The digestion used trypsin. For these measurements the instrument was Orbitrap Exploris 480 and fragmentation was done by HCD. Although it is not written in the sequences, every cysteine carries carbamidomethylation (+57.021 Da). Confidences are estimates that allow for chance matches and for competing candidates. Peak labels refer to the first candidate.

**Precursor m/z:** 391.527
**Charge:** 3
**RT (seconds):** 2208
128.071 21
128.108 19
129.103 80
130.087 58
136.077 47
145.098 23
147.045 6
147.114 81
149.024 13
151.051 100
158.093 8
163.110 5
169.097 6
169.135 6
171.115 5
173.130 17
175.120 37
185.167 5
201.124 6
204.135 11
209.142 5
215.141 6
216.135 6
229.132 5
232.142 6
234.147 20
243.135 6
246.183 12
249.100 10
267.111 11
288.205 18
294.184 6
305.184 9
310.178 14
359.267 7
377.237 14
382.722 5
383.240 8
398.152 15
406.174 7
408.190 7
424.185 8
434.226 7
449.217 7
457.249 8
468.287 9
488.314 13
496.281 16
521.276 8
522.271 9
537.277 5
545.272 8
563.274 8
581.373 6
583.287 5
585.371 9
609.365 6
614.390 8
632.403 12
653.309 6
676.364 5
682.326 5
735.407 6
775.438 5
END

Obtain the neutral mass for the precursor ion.
1171.559 Da, where the mass equals 3 times (m/z − 1.00728).

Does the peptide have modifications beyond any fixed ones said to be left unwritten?
No reportable modification.

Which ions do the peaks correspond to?
147.114 = y1, 234.147 = y2, 305.184 = y3, 434.226 = y4, 563.274 = y5, 676.364 = y6, 775.438 = y7, 521.276 = y9^2, 398.152 = b3, 129.103 = y1-18, 130.087 = y1-17, 216.135 = y2-18

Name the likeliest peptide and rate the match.
MEHVLEEASK
Confidence: confident

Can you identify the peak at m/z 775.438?
The identity of the m/z 775.438 peak is y7: the last 7 residues (VLEEASK), charge 1+.

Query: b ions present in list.
b3.